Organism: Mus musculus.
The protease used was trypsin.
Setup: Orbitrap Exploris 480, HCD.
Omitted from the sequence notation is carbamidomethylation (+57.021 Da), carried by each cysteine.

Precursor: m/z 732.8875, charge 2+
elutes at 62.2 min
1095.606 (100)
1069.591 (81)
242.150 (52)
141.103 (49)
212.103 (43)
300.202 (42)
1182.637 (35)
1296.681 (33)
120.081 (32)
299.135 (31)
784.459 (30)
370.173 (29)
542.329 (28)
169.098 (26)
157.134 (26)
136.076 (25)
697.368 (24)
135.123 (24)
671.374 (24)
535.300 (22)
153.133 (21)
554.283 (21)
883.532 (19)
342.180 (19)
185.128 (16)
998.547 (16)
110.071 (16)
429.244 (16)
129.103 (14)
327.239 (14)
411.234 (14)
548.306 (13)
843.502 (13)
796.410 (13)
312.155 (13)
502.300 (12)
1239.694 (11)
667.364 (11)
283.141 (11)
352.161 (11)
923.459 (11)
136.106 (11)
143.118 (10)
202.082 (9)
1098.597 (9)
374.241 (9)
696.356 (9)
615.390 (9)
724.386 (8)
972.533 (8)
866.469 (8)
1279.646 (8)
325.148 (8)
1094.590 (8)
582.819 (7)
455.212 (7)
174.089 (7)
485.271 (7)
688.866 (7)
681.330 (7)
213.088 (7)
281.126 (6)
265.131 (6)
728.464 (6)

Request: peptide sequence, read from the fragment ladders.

Precursor record: m/z 732.8875 | charge 2+ | neutral mass 1463.760 Da.

y series | from C-terminus | start H2O + H+ (19.018):
y1 153.133: +134.115 = K(+6.02)
y2 300.202: +147.069 = F
y3 429.244: +129.042 = E
y4 542.329: +113.085 = L/I
y5 671.374: +129.045 = E
y6 784.459: +113.085 = L/I
y7 883.532: +99.073 = V
y8 998.547: +115.015 = D
y9 1095.606: +97.059 = P
y10 1182.637: +87.031 = S
y11 1296.681: +114.044 = N
Interval from the last y ion to the full peptide (MH+): 168.09 = a mass that would fit A + P

b series, read from the N-terminus, starting from a proton (1.007):
b2 169.098: +168.091 = a mass that would fit A + P
b3 283.141: +114.043 = N
b4 370.173: +87.032 = S

Partial sequence: {168.091}NSPDVLELEFK[+6.0201]. L stands for leucine or isoleucine, which have the same mass.

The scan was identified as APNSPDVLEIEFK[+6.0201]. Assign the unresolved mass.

168.091 = AP (calculated 168.090)
The whole peptide comes to 1463.760 Da, against 1463.760 measured.

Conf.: almost certain, 99%
Assignments:
| m/z | ion |
|---|---|
| 120.081 | immonium F |
| 135.123 | y1-H2O |
| 136.106 | y1-NH3 |
| 141.103 | a2 |
| 153.133 | y1 |
| 169.098 | b2 |
| 174.089 | internal-NS-CO |
| 202.082 | internal-NS |
| 212.103 | internal-PN |
| 213.088 | internal-PD |
| 265.131 | b3-H2O |
| 281.126 | internal-PNS-H2O |
| 283.141 | b3 |
| 299.135 | internal-PNS |
| 300.202 | y2 |
| 312.155 | internal-PDV |
| 342.180 | a4 |
| 352.161 | b4-H2O |
| 370.173 | b4 |
| 411.234 | y3-H2O |
| 429.244 | y3 |
| 542.329 | y4 |
| 548.306 | y9++ |
| 554.283 | internal-PDVLE |
| 582.819 | y10-H2O++ |
| 667.364 | internal-PDVLEI |
| 671.374 | y5 |
| 697.368 | y12++ |
| 784.459 | y6 |
| 883.532 | y7 |
| 998.547 | y8 |
| 1095.606 | y9 |
| 1182.637 | y10 |
| 1279.646 | y11-NH3 |
| 1296.681 | y11 |